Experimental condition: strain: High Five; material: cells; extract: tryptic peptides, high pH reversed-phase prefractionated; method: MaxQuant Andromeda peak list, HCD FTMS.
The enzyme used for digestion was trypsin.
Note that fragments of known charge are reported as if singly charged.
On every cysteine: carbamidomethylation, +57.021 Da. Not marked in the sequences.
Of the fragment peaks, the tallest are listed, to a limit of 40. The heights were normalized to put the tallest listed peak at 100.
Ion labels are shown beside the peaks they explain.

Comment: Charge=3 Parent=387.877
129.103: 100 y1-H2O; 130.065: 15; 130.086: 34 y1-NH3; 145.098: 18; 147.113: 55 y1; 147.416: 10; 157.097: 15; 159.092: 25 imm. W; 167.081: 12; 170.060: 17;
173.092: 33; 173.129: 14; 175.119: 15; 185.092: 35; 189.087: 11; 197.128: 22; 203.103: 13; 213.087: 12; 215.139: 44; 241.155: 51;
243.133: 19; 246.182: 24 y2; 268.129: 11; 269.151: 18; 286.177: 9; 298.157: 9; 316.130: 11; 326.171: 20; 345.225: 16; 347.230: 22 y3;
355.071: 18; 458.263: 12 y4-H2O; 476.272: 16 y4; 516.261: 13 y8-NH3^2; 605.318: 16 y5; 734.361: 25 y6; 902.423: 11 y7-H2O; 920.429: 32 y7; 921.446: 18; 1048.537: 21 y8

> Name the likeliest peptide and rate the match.
1) IKWEEETVK, 99%

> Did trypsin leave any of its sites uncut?
Yes, 1; the enzyme did not cut after K2.

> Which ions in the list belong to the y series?
y1, y2, y3, y4, y5, y6, y7 and y8.